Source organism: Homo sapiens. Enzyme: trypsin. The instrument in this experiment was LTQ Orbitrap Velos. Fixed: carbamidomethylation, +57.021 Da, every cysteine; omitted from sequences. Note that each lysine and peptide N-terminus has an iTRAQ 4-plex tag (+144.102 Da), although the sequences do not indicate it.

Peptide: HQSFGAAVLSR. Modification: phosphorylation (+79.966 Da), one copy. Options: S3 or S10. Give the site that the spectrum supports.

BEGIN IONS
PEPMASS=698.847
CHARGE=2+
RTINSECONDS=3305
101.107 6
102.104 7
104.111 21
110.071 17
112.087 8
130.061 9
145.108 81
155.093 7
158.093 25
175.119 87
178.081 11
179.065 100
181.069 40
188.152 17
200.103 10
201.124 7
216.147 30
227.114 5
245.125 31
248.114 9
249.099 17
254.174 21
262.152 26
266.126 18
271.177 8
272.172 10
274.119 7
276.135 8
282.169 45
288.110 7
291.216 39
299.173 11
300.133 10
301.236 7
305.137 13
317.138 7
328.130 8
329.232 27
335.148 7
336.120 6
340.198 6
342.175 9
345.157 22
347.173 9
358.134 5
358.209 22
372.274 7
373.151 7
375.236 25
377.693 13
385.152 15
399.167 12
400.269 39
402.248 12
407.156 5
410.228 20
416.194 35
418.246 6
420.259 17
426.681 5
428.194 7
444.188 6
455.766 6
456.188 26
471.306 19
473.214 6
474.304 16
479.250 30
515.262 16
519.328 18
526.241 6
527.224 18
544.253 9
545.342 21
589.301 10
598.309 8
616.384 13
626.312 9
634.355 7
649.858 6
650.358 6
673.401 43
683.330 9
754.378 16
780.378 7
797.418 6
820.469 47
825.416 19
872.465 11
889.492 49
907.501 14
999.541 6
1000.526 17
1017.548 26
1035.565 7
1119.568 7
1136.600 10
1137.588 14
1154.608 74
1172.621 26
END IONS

Agreement with y2 at 262.152, y7 at 673.401 and y8 at 820.469 is found for S3 but not for S10. The peptide is HQS[+79.9663]FGAAVLSR, with the modification on S3.

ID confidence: 99%
Peak labels:
y1: 175.12
tag ion: 145.11
y9-H3PO4: 889.49
y8: 820.47
b1: 282.17
y7: 673.40
y2-NH3: 245.13
b3-H3PO4: 479.25
y10-H3PO4: 1017.55
y2: 262.15
y3: 375.24
y1-NH3: 158.09
y3-NH3: 358.21
a1: 254.17
y5: 545.34
b2: 410.23
b7-H3PO4: 825.42
immonium H: 110.07
y4: 474.30
b6-H3PO4: 754.38
y6: 616.38
b6-H3PO4^2: 377.69
int. GAAV: 299.17
int. GAA: 200.10
int. FGAA: 347.17
b5-H3PO4^2: 342.18
int. FGA: 276.14
immonium R-NH3: 112.09
precursor-H3PO4^2 iso1: 650.36
precursor-H3PO4^2: 649.86
b6^2: 426.68